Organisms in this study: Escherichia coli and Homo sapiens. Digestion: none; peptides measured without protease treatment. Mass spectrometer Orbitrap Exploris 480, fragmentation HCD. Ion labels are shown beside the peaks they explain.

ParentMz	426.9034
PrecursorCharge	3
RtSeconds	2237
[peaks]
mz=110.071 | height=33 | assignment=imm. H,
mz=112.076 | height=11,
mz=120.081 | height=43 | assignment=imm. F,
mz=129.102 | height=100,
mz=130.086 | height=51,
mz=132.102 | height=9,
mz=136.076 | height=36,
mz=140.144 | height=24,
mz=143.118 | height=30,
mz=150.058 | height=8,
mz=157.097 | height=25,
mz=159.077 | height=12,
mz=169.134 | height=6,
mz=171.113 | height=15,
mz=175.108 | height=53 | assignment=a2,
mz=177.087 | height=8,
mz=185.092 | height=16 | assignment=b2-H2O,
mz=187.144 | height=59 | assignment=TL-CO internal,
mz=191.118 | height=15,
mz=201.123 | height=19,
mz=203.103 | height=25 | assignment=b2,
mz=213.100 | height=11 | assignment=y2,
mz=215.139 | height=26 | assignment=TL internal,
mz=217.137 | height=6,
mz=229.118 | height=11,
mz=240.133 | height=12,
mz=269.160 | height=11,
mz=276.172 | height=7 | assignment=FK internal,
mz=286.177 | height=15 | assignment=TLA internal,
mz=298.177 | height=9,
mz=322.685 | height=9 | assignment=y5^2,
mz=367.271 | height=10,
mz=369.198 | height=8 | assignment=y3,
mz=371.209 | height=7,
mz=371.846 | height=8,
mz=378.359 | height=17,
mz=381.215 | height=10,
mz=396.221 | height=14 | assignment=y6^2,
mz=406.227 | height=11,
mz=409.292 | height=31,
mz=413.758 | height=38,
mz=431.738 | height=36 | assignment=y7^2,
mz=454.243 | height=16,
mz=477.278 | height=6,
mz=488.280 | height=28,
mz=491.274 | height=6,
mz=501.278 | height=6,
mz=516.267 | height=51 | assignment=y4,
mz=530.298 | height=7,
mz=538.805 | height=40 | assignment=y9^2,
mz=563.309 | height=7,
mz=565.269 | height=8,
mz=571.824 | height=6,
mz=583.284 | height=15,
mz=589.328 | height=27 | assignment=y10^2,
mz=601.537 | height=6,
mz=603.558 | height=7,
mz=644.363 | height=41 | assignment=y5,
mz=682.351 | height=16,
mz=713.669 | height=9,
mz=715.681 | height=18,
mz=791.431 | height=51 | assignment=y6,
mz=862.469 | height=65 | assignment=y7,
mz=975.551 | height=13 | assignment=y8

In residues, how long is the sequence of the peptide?
It contains 11 residues.

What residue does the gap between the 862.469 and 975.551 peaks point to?
gap=113.082; residue=leucine or isoleucine (L/I); residue mass=113.084

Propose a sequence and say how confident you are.
#1 TTTLAFKFRHG 0.99

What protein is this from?
Proteasome subunit beta type-5 (PSMB5, P28074, Homo sapiens), residues 60 to 70.

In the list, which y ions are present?
y2, y3, y4, y5, y6, y7, y8, y9 and y10.

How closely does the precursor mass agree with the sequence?
The m/z calculates to 426.9033, so the error is +0.2 ppm.